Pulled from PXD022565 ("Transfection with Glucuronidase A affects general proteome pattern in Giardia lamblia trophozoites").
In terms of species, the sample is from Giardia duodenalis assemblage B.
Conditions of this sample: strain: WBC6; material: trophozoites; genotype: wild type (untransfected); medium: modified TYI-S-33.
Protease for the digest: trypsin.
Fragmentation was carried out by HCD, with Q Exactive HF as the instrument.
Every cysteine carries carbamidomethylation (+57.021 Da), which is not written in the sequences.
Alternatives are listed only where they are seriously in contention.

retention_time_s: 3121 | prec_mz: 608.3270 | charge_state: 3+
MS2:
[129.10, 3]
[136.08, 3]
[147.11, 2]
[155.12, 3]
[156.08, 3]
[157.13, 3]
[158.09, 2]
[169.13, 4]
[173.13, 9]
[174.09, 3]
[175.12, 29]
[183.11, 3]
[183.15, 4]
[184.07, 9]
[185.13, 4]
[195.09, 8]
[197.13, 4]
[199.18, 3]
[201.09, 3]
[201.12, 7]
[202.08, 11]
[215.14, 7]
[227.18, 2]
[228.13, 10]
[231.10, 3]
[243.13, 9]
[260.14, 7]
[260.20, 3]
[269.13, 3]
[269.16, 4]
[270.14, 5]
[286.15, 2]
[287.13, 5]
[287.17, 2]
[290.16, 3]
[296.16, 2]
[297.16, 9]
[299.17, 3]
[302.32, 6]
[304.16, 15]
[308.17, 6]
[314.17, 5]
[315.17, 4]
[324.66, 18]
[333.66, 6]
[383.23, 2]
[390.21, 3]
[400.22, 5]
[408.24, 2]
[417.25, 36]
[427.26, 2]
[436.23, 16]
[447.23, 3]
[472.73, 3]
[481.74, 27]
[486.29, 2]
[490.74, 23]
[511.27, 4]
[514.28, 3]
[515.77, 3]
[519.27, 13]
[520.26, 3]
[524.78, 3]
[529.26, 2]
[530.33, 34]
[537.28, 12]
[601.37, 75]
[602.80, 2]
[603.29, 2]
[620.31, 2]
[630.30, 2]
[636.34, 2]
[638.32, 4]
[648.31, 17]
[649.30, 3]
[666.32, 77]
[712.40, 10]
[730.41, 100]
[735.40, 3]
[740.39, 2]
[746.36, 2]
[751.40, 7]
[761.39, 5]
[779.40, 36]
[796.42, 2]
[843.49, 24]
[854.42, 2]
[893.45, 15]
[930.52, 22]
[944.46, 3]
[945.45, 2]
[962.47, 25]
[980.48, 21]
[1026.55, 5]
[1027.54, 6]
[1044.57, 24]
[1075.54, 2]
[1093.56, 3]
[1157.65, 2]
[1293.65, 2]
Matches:
1. HGLQTEINSLEAIIER, probability 99%
Elemental formula: C78H131N23O27
Share of listed intensity explained: 90%
Protein: Gamma giardin (QR46_3560, A0A132NQX6)
Taxon: Giardia duodenalis
Assignments:
- 157.13: internal AI-CO
- 158.09: y1-NH3
- 173.13: internal SL-CO
- 174.09: internal NS-CO
- 175.12: y1
- 183.11: internal SL-H2O
- 184.07: internal NS-H2O
- 185.13: internal AI
- 195.09: b2
- 199.18: internal II-CO
- 201.09: internal EA
- 201.12: internal SL
- 202.08: internal NS
- 215.14: internal EI-CO
- 227.18: internal II
- 228.13: internal IN
- 231.10: internal TE
- 243.13: internal EI
- 260.14: b5-H2O 2+
- 286.15: y2-H2O
- 287.13: y2-NH3
- 290.16: b3-H2O
- 296.16: internal LEA-H2O
- 297.16: internal INS-H2O
- 299.17: internal GLQ
- 304.16: y2
- 308.17: b3
- 314.17: internal LEA
- 315.17: internal INS
- 324.66: b6-H2O 2+
- 333.66: b6 2+
- 390.21: b7 2+
- 400.22: y3-NH3
- 408.24: a4
- 417.25: y3
- 427.26: internal LEAI
- 436.23: b4
- 447.23: b8 2+
- 481.74: b9-H2O 2+
- 490.74: b9 2+
- 519.27: b5-H2O
- 530.33: y4
- 537.28: b5
- 601.37: y5
- 602.80: b11-H2O 2+
- 603.29: b11-NH3 2+
- 638.32: b12-H2O 2+
- 648.31: b6-H2O
- 666.32: b6
- 712.40: y6-H2O
- 730.41: y6
- 751.40: b14-H2O 2+
- 761.39: b7-H2O
- 779.40: b7
- 843.49: y7
- 893.45: b8
- 930.52: y8
- 962.47: b9-H2O
- 980.48: b9
- 1026.55: y9-H2O
- 1027.54: y9-NH3
- 1044.57: y9
- 1093.56: b10
- 1157.65: y10
- 1293.65: b12